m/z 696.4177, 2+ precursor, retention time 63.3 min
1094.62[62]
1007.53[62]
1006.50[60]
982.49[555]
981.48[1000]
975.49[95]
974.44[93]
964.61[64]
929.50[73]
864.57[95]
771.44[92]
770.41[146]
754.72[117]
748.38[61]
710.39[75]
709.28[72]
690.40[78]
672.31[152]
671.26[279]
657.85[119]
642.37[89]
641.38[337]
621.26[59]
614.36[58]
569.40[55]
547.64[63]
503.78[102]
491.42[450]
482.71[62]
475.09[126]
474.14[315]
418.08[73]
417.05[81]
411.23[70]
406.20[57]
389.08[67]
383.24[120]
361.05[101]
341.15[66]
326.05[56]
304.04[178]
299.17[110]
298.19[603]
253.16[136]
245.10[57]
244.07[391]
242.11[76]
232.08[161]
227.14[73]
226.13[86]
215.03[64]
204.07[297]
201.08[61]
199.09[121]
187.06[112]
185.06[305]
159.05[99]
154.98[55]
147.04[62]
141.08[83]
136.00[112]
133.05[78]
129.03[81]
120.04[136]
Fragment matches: y5 (641.38) | y8 +PQD (981.48) | y8++ (491.42) | y9 +I (1094.62) | b3 +LAI (298.19) | b4 +I (411.23) | b9-H2O (929.50) | a4 (383.24) | y1 or b2 (185.06) | immonium F (120.04) | y5 isotope (642.37) | y8 isotope (982.49)
Peptide candidates:
- LAIIPQDPVLFR[Label:13C(6)15N(4)] | low, 55%
Observed mass: 1390.821 Da

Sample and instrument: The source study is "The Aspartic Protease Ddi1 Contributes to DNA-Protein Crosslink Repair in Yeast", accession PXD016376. Sample species: Saccharomyces cerevisiae. Sample conditions: material: chromatin fraction. Proteins were subjected to digestion with trypsin. These are HCD spectra acquired on Orbitrap Fusion. Expect fragment mass errors of up to 0.5 m/z.